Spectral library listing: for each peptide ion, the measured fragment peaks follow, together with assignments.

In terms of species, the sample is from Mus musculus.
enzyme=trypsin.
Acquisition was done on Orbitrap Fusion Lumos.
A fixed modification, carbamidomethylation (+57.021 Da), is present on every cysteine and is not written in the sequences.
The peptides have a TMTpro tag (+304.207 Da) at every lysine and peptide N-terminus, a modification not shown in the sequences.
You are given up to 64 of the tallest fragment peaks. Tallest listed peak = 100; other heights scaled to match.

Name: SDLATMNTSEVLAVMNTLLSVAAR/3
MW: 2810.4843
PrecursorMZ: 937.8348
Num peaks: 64
120.080 22
136.075 10
171.076 6
175.118 24 y1
185.128 6 internal-LA
198.087 6 internal-NT-H2O
201.123 6 internal-LS
216.097 19 internal-NT
217.081 9 internal-SE
229.129 6 y2-NH3
230.169 15
246.090 12 internal-MN
246.155 6 y2
267.108 6
300.117 7
305.214 15 intact tag
317.192 14 y3
323.224 6
347.138 14 internal-TMN
388.287 8
416.261 8 y4
418.298 20
451.319 58
503.292 24 y5
507.272 27 b2
531.381 17
548.371 8
550.387 11
616.376 18 y6
620.356 31 b3
644.466 13
664.430 16
691.393 76 b4
729.460 13 y7
750.445 8
773.508 41
774.430 59 b5-H2O
792.441 100 b5
830.508 13 y8
886.592 24
905.470 34 b6-H2O
923.481 54 b6
927.525 11 y9-NH3
944.550 48 y9
999.677 8
1019.511 8 b7-H2O
1037.523 34 b7
1058.570 11 y10-NH3
1075.590 79 y10
1120.558 23 b8-H2O
1138.571 86 b8
1171.564 10
1174.658 64 y11
1189.578 36
1207.592 26 b9-H2O
1228.674 7 y12-NH3
1245.695 68 y12
1318.616 25
1336.633 28 b10-H2O
1354.645 18 b10
1358.779 45 y13
1436.690 7 b11-NH3
1453.711 11 b11
1457.848 15 y14
Probability: 99%

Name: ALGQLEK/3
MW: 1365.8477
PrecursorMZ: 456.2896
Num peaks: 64
110.071 13
120.081 56
136.075 13
141.066 3
145.097 5
166.086 10
167.081 4
173.092 3
175.119 3
186.087 9 internal-GQ
194.647 4
197.128 13
212.103 10
215.139 6
226.163 4 y1^2
230.077 3
230.170 19
232.176 3
245.171 3
254.148 13
273.682 4
285.155 3
287.135 5
305.214 30 intact tag
310.103 3
323.225 5
327.129 21
348.256 16 a1
362.235 5
375.248 4
376.251 98 b1
388.289 9
423.725 6
434.256 8
450.317 5
451.319 100 y1
453.209 5
461.340 7 a2
470.235 66
475.319 5
489.335 66 b2
508.341 8
543.338 5
544.341 10
546.356 58 b3
548.372 20
561.349 6
562.351 40 y2-H2O
563.383 26
580.362 46 y2
605.303 4
620.335 7
623.367 4
633.298 20
646.420 21 a4
657.424 3
674.415 60 b4
693.445 13 y3
709.383 12
742.476 3
752.371 16
780.366 4
819.450 6
847.445 15
Probability: 99%